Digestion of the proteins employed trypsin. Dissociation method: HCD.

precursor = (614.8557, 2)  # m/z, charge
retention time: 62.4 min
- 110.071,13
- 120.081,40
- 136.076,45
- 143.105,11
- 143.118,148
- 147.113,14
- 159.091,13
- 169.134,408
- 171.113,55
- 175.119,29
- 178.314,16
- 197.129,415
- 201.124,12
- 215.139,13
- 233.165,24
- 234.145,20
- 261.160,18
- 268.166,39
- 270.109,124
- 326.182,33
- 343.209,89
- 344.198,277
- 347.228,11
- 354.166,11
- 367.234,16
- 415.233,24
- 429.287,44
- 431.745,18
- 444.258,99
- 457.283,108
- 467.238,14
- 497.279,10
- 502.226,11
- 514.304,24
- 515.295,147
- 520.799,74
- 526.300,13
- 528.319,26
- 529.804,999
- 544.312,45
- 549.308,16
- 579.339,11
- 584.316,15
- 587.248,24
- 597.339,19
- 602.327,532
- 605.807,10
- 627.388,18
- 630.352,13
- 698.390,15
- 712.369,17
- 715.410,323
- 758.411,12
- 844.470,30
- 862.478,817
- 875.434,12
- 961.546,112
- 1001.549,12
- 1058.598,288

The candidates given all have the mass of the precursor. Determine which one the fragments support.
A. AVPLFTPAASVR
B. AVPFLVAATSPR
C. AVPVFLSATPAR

Result: C, AVPVFLSATPAR. b and y ion matches: 8 for A, 11 for B and 17 for C.

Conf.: 0.99
Peak labels:
imm. F	120.081
a2	143.118
VP-CO internal	169.134
b2	171.113
y1	175.119
VP internal	197.129
LS internal	201.124
FL-CO internal	233.165
FL internal	261.160
b3	268.166
y3-NH3	326.182
y3	343.209
PVF internal	344.198
b4	367.234
y8++	431.745
y4	444.258
PVFL internal	457.283
y5-H2O	497.279
b5	514.304
y5	515.295
y10-H2O++	520.799
y10++	529.804
PVFLS internal	544.312
y11++	579.339
y6-H2O	584.316
y6	602.327
b6	627.388
y7-NH3	698.390
y7	715.410
y8-H2O	844.470
y8	862.478
y9	961.546
y10	1058.598